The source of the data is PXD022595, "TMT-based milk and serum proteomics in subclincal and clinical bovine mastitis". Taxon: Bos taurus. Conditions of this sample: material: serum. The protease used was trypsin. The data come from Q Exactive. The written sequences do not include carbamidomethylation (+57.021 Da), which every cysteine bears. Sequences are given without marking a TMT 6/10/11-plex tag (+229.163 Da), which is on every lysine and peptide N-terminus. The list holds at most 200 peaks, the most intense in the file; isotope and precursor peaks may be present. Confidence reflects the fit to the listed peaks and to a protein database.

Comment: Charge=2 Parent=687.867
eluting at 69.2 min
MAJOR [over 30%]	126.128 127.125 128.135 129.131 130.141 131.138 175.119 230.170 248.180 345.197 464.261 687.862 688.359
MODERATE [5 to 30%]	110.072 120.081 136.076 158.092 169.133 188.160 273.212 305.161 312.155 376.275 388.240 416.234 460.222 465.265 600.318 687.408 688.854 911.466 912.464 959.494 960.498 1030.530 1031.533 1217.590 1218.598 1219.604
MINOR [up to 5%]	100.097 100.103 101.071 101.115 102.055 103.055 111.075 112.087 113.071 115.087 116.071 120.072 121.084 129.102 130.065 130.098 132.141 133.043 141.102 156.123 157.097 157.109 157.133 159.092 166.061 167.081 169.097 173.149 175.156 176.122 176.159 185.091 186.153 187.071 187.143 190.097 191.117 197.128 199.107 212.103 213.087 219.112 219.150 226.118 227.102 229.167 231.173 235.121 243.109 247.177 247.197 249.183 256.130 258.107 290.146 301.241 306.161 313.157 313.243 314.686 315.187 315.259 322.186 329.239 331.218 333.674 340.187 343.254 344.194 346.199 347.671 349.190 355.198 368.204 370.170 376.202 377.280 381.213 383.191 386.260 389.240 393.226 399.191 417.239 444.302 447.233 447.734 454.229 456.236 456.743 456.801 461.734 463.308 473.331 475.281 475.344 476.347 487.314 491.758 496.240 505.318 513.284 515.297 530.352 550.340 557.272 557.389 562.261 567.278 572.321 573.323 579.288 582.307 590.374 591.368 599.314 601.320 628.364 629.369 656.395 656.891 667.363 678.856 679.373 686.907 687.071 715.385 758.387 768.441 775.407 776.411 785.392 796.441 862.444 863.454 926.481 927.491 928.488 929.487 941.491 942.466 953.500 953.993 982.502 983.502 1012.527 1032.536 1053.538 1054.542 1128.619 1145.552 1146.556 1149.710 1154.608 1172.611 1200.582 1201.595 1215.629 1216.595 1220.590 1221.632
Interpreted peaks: 175.119 y1 +R, 322.186 y2 +F, 393.226 y3 +A, 464.261 y4 +A, 579.288 y5 +D, 290.146 y5++, 775.407 y7 +PV, 862.444 y8 +S, 959.494 y9 +P, 1030.530 y10 +A, 345.197 b1 +D, 416.234 b2 +A, 513.284 b3 +P, 600.318 b4 +S, 796.441 b6 +PV, 911.466 b7 +D, 982.502 b8 +A, 1053.538 b9 +A, 157.109 y1-H2O, 158.092 y1-NH3, 305.161 y2-NH3, 447.233 y4-NH3, 562.261 y5-NH3, 758.387 y7-NH3, 941.491 y9-H2O, 942.466 y9-NH3, 1012.527 y10-H2O, 582.307 b4-H2O, 388.240 a2, 572.321 a4, 768.441 a6, 678.856 precursor-H2O++, 687.862 precursor++, 141.102 internal AP-CO, 157.097 internal PS-CO, 167.081 internal PS-H2O, 169.097 internal AP, 169.133 internal PV-CO, 185.091 internal PS, 187.071 internal DA, 191.117 internal AF-CO, 197.128 internal PV, 219.112 internal AF, 256.130 internal APS, 258.107 internal DAA, 312.155 internal PVD, 381.213 internal PSPV, 383.191 internal PVDA, 454.229 internal PVDAA, 496.240 internal PSPVD, 567.278 internal PSPVDA, 112.087 imm R-NH3, 120.081 imm F, 230.170 tag ion, 126.128 reporter, 127.125 reporter, 128.135 reporter, 129.131 reporter, 130.141 reporter, 131.138 reporter, 121.084 imm F 13C, 132.141 reporter 13C, 176.122 y1 13C, 231.173 tag ion 13C, 306.161 y2-NH3 13C, 313.157 internal PVD 13C, 346.199 b1 13C, 389.240 a2 13C, 417.239 b2 13C, 465.265 y4 13C, 573.323 a4 13C, 601.320 b4 13C, 688.359 precursor++ 13C, 776.411 y7 13C, 863.454 y8 13C, 912.464 b7 13C, 960.498 y9 13C, 983.502 b8 13C, 1031.533 y10 13C, 1032.536 y10 13C2, 1054.542 b9 13C
Interpretation: DAPSPVDAAFR
Probability: 99%
Chemical formula: C58[13C]4H96N15[15N]O19
Calculated mass: 1373.7142 Da
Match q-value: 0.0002
Protein match: Hemopexin (HPX, Q3SZV7)
Species: Bos taurus
Neutral mass: 1373.719 Da
Order not fixed by the main ion series: P5-V6